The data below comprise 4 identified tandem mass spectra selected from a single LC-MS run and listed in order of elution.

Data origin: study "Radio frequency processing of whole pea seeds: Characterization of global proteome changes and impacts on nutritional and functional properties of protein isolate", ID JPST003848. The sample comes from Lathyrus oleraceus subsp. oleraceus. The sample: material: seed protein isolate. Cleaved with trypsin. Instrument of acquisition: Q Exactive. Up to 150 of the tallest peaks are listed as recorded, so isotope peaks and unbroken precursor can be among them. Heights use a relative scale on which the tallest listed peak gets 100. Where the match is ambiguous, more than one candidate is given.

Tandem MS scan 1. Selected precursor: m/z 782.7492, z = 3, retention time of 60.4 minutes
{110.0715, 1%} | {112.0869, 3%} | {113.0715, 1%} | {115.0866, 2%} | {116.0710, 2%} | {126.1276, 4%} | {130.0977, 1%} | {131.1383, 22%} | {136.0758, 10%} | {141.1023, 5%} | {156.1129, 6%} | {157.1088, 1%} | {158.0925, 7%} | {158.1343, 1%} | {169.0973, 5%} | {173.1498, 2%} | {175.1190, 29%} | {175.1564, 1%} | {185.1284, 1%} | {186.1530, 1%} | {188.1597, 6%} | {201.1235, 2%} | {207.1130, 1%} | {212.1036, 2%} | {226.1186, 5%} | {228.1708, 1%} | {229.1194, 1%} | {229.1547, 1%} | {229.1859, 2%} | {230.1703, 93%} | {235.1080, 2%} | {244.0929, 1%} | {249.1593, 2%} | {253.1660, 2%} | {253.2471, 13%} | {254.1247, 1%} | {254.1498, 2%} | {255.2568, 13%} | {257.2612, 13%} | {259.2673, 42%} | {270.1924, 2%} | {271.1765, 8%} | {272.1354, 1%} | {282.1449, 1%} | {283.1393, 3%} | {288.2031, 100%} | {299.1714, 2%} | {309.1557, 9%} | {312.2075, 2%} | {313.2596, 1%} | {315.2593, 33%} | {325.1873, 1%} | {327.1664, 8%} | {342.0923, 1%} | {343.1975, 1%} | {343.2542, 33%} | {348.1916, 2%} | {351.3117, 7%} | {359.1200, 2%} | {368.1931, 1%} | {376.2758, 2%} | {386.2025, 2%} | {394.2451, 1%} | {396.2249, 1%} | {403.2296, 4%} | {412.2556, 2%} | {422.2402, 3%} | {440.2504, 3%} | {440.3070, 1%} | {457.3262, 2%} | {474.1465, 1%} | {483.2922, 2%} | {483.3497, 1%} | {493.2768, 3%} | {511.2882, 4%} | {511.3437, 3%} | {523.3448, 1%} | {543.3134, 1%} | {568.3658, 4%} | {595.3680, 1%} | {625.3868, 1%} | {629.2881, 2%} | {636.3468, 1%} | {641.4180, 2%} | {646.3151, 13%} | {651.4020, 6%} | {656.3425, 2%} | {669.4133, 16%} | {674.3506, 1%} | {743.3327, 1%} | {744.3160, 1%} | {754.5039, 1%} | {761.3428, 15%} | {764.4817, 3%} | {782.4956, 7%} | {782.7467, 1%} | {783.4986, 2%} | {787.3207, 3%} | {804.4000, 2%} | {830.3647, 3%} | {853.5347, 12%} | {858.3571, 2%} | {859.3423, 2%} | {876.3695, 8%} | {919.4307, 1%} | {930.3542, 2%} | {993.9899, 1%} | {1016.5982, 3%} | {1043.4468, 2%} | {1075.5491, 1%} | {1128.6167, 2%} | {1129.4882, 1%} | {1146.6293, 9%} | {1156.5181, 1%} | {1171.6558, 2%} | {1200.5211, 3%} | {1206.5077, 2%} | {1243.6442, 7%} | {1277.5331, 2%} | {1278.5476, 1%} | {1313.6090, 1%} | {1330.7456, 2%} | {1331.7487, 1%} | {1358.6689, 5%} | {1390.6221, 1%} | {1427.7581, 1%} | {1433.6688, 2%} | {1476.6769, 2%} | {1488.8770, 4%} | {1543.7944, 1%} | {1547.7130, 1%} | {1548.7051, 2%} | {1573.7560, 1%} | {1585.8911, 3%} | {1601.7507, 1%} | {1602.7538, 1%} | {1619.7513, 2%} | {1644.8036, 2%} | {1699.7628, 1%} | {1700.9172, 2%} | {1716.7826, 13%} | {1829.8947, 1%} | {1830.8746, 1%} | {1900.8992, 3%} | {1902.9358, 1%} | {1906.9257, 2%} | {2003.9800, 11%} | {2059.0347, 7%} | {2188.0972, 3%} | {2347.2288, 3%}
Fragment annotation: 288.20 is y2; 230.17 is tag ion; 315.26 is a1; 343.25 is b1; 175.12 is y1; 131.14 is reporter; 669.41 is b5; 761.34 is y6; 646.32 is y5; 853.53 is b7; 2003.98 is y18; 136.08 is imm(Y); 271.18 is y2-NH3; 327.17 is internal-PAGT; 876.37 is y7; 158.09 is y1-NH3; 2059.03 is b17; 651.40 is b5-H2O; 226.12 is internal-PAG; 141.10 is internal-PA-CO; 169.10 is internal-PA; 568.37 is b4; 403.23 is y3; 511.29 is internal-PAGTIA; 126.13 is reporter; 511.34 is b3; 112.09 is imm(R-NH3); 1585.89 is b13; 1016.60 is b8; 1200.52 is y10-NH3; 764.48 is b6-H2O; 440.25 is internal-PAGTI; 629.29 is y5-NH3; 641.42 is a5; 1476.68 is y12-NH3; 1548.71 is y13-NH3 13C; 859.34 is y7-NH3; 1700.92 is b14; 858.36 is y7-H2O; 1906.93 is y17; 348.19 is internal-IAY; 359.12 is internal-DNE; 270.19 is y2-H2O; 235.11 is internal-AY; 201.12 is internal-DL-CO; 299.17 is internal-LAN; 386.20 is y3-NH3; 207.11 is internal-AY-CO; 440.31 is b2; 1129.49 is y9-NH3; 229.12 is internal-DL; 1547.71 is y13-NH3; 185.13 is internal-IA; 343.20 is internal-AGTI; 244.09 is internal-NE; 157.11 is y1-H2O; 782.75 is precursor³⁺; 744.32 is y6-NH3; 474.15 is internal-DDNE; 272.14 is internal-RD; 483.35 is a3; 743.33 is y6-H2O; 1313.61 is y11-NH3
Top candidate: (+229.16)-LPAGTIAYLANRDDNEDLR
Confidence: high
Calculated mass: 2345.2178 Da
Matched intensity: 66%
Neutral mass: 2345.226 Da

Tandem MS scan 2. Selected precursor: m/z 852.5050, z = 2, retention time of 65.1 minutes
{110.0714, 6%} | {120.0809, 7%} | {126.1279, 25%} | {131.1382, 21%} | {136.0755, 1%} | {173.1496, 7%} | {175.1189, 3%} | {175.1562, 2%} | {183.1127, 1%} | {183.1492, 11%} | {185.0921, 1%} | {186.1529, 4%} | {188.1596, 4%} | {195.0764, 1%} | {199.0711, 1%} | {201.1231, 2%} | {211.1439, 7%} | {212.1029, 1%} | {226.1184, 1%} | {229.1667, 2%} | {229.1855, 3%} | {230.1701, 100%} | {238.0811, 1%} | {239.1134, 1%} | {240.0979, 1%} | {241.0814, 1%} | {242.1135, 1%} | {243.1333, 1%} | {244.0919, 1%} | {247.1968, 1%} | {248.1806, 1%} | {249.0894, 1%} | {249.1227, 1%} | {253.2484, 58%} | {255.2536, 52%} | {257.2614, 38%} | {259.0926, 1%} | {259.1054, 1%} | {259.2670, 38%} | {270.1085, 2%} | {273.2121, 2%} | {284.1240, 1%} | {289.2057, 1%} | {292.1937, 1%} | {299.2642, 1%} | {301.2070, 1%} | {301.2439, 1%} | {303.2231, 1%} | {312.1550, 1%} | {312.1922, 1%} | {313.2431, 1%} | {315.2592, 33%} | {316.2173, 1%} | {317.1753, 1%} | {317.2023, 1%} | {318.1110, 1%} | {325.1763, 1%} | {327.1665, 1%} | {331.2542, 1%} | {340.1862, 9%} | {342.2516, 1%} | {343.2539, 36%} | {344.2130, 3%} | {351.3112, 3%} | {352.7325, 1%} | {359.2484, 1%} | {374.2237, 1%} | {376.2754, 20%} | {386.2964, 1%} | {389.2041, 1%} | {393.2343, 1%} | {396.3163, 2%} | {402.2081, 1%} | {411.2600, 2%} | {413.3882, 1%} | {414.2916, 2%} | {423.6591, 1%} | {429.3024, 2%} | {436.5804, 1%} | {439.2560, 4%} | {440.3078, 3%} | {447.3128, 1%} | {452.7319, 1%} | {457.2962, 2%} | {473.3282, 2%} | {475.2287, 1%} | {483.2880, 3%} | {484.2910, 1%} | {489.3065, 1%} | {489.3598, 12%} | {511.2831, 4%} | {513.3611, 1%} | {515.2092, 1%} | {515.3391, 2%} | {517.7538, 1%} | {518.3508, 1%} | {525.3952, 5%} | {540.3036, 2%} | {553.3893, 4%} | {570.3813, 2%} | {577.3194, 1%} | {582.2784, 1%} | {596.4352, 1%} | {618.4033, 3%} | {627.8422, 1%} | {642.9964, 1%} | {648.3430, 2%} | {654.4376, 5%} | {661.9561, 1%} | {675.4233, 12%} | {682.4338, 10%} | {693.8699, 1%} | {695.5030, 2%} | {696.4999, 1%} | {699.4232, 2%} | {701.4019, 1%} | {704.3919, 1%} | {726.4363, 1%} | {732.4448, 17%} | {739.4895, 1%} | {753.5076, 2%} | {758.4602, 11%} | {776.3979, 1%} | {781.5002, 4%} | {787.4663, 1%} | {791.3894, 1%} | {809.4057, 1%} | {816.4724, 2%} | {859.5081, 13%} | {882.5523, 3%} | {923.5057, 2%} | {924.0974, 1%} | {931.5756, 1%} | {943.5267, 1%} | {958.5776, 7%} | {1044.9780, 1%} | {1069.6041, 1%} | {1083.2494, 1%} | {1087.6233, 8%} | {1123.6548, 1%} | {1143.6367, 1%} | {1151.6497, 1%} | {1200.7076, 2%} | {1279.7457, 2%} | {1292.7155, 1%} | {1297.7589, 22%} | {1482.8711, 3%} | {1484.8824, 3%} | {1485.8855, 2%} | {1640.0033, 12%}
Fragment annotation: 230.17 is tag ion; 343.25 is b1; 315.26 is a1; 126.13 is reporter; 1297.76 is y10-CH4SO; 131.14 is reporter; 376.28 is y1; 859.51 is y6-CH4SO; 489.36 is y2; 675.42 is y4; 758.46 is y5-CH4SO; 682.43 is b4; 340.19 is internal-PIE; 1087.62 is y8-CH4SO; 958.58 is y7-CH4SO; 525.40 is a3; 654.44 is a4; 781.50 is b5; 439.26 is internal-PIEV; 553.39 is b3; 618.40 is y3; 440.31 is b2; 882.55 is b6; 753.51 is a5; 923.51 is y6; 540.30 is internal-PIEVT; 1200.71 is y9-CH4SO; 1151.65 is b9-CH4SO; 359.25 is y1-NH3
Top candidate: (+229.16)-LPIEVTM(+15.99)GELK(+229.16)
Confidence: high
Calculated mass: 1702.9945 Da
Matched intensity: 49%
Neutral mass: 1702.995 Da

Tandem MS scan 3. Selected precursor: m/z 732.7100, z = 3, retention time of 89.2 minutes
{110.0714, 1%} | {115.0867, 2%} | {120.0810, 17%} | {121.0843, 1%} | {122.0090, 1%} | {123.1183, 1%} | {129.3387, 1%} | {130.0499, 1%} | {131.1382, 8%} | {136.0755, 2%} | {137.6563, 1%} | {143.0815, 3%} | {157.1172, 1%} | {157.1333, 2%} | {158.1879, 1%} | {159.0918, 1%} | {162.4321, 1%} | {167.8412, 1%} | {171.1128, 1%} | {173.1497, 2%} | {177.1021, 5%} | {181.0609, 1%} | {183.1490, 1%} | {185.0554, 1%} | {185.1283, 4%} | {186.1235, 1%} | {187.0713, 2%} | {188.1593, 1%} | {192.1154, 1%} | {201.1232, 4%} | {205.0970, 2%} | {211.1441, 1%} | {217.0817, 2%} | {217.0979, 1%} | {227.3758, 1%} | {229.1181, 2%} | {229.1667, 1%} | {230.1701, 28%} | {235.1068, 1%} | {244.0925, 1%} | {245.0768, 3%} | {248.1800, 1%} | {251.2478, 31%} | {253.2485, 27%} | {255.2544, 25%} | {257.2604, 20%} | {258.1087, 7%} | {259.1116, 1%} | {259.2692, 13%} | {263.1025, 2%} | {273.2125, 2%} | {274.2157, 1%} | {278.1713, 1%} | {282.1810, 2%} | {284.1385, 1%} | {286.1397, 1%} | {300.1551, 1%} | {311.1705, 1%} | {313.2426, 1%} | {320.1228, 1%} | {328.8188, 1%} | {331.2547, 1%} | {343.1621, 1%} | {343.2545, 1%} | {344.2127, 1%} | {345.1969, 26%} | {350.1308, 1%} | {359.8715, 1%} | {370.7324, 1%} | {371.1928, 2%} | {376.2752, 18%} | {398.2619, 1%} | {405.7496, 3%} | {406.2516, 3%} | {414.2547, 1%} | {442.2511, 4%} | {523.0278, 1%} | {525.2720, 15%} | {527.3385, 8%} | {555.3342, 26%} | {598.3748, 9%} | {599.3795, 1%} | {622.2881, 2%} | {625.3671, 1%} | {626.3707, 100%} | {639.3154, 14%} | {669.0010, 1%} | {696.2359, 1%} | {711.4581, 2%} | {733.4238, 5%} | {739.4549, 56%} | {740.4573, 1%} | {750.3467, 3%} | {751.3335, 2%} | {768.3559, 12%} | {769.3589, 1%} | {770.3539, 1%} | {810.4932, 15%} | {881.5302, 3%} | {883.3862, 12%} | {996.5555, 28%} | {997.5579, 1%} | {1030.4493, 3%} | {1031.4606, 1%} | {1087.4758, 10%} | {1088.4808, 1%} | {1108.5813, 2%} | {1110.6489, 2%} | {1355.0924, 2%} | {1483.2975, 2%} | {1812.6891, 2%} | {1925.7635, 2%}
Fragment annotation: 626.37 is b4; 739.45 is b5; 230.17 is tag ion; 996.56 is b8; 555.33 is b3; 345.20 is b1; 376.28 is y1; 120.08 is imm(F); 810.49 is b6; 525.27 is y2; 639.32 is y3; 883.39 is y5; 768.36 is y4; 1087.48 is y7; 598.37 is a4; 527.34 is a3; 131.14 is reporter; 258.11 is internal-AAD; 177.10 is internal-GF-CO; 442.25 is b2; 185.13 is internal-LA; 201.12 is internal-DL-CO; 245.08 is internal-DE; 143.08 is internal-AA; 1030.45 is y6; 750.35 is y4-H2O; 881.53 is b7; 263.10 is internal-FD; 371.19 is internal-LAAD; 711.46 is a5; 229.12 is internal-DL; 282.18 is internal-PLA; 157.13 is internal-LA-CO; 217.08 is internal-DE-CO; 205.10 is internal-GF; 751.33 is y4-NH3; 187.07 is internal-AD; 622.29 is y3-NH3; 115.09 is internal-AA-CO; 286.14 is internal-DLG; 320.12 is internal-GFD; 300.16 is internal-ADL; 414.25 is a2; 171.11 is internal-LG; 235.11 is internal-FD-CO; 244.09 is internal-EN; 121.08 is imm(F) 13C; 183.15 is internal-PL-CO; 211.14 is internal-PL; 599.38 is a4 13C; 740.46 is b5 13C; 997.56 is b8 13C; 1031.46 is y6 13C; 1088.48 is y7 13C; 769.36 is y4 13C; 259.11 is internal-AAD 13C
Top candidate: [+229.1629]-DPLALAADLGFDENC[+45.9877]K[+229.1629]
Confidence: fairly high
Species: Pisum sativum
Neutral mass: 2195.108 Da

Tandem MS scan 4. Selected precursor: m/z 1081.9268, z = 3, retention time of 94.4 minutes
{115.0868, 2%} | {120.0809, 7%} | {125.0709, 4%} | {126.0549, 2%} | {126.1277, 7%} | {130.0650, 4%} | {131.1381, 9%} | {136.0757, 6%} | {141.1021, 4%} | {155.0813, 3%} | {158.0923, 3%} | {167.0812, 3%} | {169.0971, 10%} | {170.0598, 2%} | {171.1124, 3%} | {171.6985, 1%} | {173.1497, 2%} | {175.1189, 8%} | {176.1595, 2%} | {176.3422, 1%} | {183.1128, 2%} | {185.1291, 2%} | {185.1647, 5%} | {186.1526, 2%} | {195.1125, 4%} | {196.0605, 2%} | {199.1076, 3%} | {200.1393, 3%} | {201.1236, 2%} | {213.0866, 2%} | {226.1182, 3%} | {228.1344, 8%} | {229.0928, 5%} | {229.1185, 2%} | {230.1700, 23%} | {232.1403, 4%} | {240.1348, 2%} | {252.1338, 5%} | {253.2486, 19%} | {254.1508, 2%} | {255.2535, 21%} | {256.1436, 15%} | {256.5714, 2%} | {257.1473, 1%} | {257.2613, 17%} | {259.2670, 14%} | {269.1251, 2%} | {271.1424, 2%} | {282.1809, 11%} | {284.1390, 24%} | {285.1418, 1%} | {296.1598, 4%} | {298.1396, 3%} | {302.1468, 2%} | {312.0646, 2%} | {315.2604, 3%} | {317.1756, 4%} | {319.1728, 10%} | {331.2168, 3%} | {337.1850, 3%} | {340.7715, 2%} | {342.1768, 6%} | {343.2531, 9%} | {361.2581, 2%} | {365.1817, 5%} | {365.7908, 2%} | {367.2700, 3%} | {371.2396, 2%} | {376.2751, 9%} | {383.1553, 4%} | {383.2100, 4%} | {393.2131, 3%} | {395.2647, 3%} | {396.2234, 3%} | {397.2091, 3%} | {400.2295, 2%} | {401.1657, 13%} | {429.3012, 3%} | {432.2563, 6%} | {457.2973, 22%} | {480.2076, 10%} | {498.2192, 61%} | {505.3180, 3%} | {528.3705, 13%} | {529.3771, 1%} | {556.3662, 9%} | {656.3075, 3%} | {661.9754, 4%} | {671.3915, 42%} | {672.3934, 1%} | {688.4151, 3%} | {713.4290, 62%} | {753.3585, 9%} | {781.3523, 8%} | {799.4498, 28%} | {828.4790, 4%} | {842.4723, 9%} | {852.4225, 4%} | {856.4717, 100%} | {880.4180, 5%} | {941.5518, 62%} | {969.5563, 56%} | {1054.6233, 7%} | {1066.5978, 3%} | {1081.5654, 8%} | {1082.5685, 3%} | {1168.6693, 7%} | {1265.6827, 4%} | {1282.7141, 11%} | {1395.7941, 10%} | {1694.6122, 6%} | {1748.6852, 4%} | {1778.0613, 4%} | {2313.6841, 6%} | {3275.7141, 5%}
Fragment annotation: 856.47 is b6; 713.43 is y7; 498.22 is internal-PPTSD; 969.56 is b7; 671.39 is b4; 799.45 is b5; 284.14 is internal-PW; 230.17 is tag ion; 457.30 is b2; 256.14 is internal-PW-CO; 401.17 is internal-PTSD; 528.37 is a3; 282.18 is internal-PAL; 1282.71 is y12; 1395.79 is y13; 319.17 is y3; 169.10 is internal-PA; 556.37 is b3; 343.25 is b1; 842.47 is y8; 131.14 is reporter; 175.12 is y1; 228.13 is internal-IN; 1168.67 is y11; 126.13 is reporter; 1054.62 is y10; 342.18 is internal-INN; 432.26 is y4; 229.09 is internal-NN; 296.16 is internal-PPT; 828.48 is a6; 232.14 is y2; 1265.68 is y12-NH3; 383.21 is internal-PWV; 141.10 is internal-PA-CO; 195.11 is internal-PP; 199.11 is internal-PT; 397.21 is internal-VEPA; 158.09 is y1-NH3; 429.30 is a2; 171.11 is internal-GI; 200.14 is internal-IN-CO; 395.26 is internal-PALL; 298.14 is internal-EPA; 396.22 is internal-QGIP; 315.26 is a1; 213.09 is internal-DP; 229.12 is internal-VE; 302.15 is y3-NH3; 201.12 is internal-LS; 185.13 is internal-AL; 183.11 is internal-LS-H2O; 672.39 is b4 13C; 257.15 is internal-PW-CO 13C; 529.38 is a3 13C; 285.14 is internal-PW 13C
Top candidate: (+229.16)-LNVDQGIPPTSDPWVINNIVEPALLSGR
Confidence: high
Calculated mass: 3242.7502 Da
Matched intensity: 67%
Species: Pisum sativum
Neutral mass: 3242.759 Da